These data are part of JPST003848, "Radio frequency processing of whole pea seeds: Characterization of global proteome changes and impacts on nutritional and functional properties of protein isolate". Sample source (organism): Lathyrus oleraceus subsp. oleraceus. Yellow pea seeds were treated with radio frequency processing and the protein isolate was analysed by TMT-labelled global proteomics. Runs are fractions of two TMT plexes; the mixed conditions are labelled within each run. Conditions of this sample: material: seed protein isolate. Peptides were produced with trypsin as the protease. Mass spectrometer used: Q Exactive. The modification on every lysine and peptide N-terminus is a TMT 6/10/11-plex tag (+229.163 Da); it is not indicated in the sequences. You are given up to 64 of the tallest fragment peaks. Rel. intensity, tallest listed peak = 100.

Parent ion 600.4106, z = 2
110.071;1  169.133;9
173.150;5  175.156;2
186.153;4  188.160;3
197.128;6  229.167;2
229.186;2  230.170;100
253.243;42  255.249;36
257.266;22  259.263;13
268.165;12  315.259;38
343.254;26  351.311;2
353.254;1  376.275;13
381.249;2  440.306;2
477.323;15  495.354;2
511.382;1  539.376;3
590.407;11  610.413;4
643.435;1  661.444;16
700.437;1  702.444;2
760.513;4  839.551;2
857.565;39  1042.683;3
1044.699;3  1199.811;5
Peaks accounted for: intact tag = 230.170; PVA internal = 268.165; a1 = 315.259; b1 = 343.254; y1 = 376.275; PVAL internal = 381.249; b2 = 440.306; y2 = 477.323; a3 = 511.382; b3 = 539.376; y3 = 590.407; b4 = 610.413; y4-H2O = 643.435; y4 = 661.444; y5 = 760.513; y6-H2O = 839.551; y6 = 857.565; precursor = 1199.811
Likeliest peptide: IPVALTK
Est. probability: 99%
Formula: C51[13C]8H104N10[15N]2O13
Calculated mass: 1198.8055 Da
Precursor mass error: +1.0 ppm
Matched intensity: 65%
Cleavages seen: 6 of 6
Observed mass: 1198.807 Da
Residues whose order the peaks leave open: none